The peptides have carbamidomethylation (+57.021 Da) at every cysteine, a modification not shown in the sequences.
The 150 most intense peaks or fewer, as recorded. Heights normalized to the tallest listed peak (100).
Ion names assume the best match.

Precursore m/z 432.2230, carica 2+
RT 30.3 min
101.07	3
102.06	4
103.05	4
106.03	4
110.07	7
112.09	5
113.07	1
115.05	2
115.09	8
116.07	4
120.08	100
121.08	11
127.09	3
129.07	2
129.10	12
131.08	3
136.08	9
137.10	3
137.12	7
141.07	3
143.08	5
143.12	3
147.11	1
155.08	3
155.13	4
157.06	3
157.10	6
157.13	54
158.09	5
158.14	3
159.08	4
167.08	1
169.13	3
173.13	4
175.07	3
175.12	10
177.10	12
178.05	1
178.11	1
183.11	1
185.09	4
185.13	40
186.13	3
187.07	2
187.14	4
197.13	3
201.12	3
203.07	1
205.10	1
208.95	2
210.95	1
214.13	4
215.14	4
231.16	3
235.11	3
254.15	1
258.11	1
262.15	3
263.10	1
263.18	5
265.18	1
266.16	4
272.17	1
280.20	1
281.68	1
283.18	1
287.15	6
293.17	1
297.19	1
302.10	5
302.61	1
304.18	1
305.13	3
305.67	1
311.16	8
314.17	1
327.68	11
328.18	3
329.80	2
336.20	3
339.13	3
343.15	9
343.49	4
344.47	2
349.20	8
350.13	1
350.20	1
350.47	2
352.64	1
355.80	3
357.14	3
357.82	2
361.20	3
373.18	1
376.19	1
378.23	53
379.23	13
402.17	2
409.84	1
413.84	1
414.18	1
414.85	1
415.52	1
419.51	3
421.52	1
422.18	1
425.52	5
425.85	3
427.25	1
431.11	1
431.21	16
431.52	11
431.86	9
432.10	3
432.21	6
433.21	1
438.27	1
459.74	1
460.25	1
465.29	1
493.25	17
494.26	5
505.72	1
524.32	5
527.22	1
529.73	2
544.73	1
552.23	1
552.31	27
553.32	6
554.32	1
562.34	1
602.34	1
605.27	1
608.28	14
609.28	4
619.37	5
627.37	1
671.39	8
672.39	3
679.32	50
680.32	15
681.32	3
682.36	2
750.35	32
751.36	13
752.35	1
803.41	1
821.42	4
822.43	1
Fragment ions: y2 +ER(+10) 314.17, y4 +FM(ox) 608.28, y6 +AA 750.35, b2 +LA 185.13, b6 679.32, a2 157.13, AA-CO internal 115.09, AA internal 143.08, E immonium 102.06, F immonium 120.08, F immonium M+1 121.08, a2 M+1 158.14, b2 M+1 186.13, y4 M+1 609.28, b6 M+1 680.32, y6 M+1 751.36
Best hit: LAAFM(ox)ER(+10)
Estimated confidence: 0.40
Lower-ranked matches: n/a

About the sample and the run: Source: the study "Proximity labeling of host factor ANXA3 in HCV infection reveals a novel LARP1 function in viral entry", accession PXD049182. Recorded for this sample: organism: Homo sapiens; hepatitis C virus; strain: Huh7.5; material: cell lysate streptavidin pull-down; extract: biotinylated proteins, streptavidin enrichment, in-gel trypsin digest. Enzymatic digestion was performed using trypsin. Fragmentation: HCD; instrument: Q Exactive.